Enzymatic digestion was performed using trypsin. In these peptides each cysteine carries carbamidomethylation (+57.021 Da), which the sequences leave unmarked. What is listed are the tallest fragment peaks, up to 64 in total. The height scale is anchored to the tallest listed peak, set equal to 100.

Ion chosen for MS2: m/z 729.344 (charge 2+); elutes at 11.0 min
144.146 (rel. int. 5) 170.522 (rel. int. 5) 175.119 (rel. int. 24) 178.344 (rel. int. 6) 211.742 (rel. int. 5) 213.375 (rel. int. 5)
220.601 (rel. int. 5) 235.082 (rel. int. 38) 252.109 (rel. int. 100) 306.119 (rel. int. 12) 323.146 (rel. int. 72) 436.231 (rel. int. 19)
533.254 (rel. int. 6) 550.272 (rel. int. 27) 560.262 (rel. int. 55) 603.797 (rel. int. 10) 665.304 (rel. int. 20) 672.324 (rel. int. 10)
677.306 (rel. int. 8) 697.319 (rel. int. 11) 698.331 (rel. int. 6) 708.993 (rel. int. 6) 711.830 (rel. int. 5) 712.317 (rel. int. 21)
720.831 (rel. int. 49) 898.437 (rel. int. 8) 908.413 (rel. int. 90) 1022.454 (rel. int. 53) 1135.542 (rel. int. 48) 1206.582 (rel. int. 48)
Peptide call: NHALNPNHPCQR
Reliability: 0.99
Competing matches: none found
Calculated monoisotopic mass: 1456.6742 Da | Matched intensity: 88% | Neutral mass: 1456.673 Da
Matched peaks: 175.119 = y1 | 235.082 = b2-NH3 | 252.109 = b2 | 306.119 = b3-NH3 | 323.146 = b3 | 436.231 = b4 | 533.254 = b5-NH3 | 550.272 = b5 | 560.262 = y4 | 603.797 = y10²⁺ | 672.324 = y11²⁺ | 697.319 = y5 | 720.831 = p-NH3²⁺ | 898.437 = b8 | 908.413 = y7 | 1022.454 = y8 | 1135.542 = y9 | 1206.582 = y10